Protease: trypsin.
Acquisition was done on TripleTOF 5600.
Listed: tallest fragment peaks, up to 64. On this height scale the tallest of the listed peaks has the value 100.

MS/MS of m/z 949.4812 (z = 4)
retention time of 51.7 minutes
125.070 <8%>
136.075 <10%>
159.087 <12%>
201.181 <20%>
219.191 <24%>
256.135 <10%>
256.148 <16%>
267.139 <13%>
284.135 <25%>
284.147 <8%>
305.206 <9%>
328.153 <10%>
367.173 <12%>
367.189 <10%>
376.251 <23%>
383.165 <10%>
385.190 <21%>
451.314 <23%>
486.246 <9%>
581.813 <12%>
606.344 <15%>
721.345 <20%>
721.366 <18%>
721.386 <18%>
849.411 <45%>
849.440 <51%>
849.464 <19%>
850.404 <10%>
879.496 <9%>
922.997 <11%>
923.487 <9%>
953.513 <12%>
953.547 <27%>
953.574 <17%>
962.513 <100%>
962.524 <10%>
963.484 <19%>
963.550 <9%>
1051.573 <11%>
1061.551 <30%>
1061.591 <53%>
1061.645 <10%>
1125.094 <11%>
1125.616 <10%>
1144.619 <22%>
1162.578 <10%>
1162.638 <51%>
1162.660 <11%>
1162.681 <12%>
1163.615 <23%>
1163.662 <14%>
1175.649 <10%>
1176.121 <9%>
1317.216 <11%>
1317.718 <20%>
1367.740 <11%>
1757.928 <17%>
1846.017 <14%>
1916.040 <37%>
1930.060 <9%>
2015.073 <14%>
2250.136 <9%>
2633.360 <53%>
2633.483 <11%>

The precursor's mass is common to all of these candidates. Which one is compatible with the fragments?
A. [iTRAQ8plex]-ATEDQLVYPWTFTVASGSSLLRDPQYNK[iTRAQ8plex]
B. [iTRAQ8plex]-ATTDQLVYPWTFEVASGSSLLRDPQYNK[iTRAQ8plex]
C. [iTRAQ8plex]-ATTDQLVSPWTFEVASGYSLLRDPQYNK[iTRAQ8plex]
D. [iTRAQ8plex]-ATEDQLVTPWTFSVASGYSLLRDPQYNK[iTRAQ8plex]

Answer D: [iTRAQ8plex]-ATEDQLVTPWTFSVASGYSLLRDPQYNK[iTRAQ8plex].

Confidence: firm
Peak assignments: 136.075 (imm Y), 376.251 (b1+), 385.190 (internal-TPW), 451.314 (y1+), 606.344 (b3+), 721.366 (b4+), 849.411 (b5+), 922.997 (y13++), 953.547 (y5+), 962.513 (b6+), 1051.573 (y16++), 1061.591 (b7+), 1125.094 (y17++), 1144.619 (b8-H2O+), 1162.638 (b8+), 1757.928 (y12+), 1916.040 (y14+), 2015.073 (y15+), 2633.360 (y20+)